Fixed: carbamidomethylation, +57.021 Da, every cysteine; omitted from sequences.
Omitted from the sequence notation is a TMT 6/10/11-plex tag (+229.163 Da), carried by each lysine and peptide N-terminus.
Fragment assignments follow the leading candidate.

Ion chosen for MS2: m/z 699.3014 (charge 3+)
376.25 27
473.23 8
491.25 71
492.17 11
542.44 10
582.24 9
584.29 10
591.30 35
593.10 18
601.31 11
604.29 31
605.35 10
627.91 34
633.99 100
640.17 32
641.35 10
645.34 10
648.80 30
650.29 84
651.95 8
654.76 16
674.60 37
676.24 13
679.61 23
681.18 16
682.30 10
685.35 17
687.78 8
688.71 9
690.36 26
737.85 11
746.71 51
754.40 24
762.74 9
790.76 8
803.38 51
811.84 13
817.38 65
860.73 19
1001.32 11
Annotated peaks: y(1)+ +K at 376.25 | y(2)+ +D at 491.25 | y(3)+ +L at 604.29 | y(8)++ at 640.17 | y(10)++ +ED at 762.74 | y(11)++ +G at 790.76 | b(6)+ at 817.38 | b(11)++ at 746.71 | b(12)++ +L at 803.38 | b(13)++ +D at 860.73 | y(2)-H2O+ at 473.23 | y(9)-H3PO4++ at 648.80 | b(5)-NH3+ at 685.35 | b(11)-H2O++ at 737.85 | b(12)-H3PO4++ at 754.40 | b(13)-H3PO4++ at 811.84 | y(8)-H3PO4++ or y(7)++ at 591.30 | y(3)+ M+1 at 605.35
What it could be: {"TGQGEDPS[+79.9663]S[+79.9663]DELDK": "99%"}
PTMs: phosphorylation on S8 and phosphorylation on S9
Formula: C74[13C]8H134N18[15N]2O39P2
Calculated monoisotopic mass: 2094.8801 Da
Precursor mass error: +1.1 ppm
Intensity explained: 51%
Observed mass: 2094.882 Da
Residues the ladder does not order: T1-Q3, E5-D6, P7-E11

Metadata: The sample was prepared from Mus musculus. The protein sample was treated with trypsin for digestion. Fragmented using CID. Expect fragment mass errors of up to 0.5 m/z.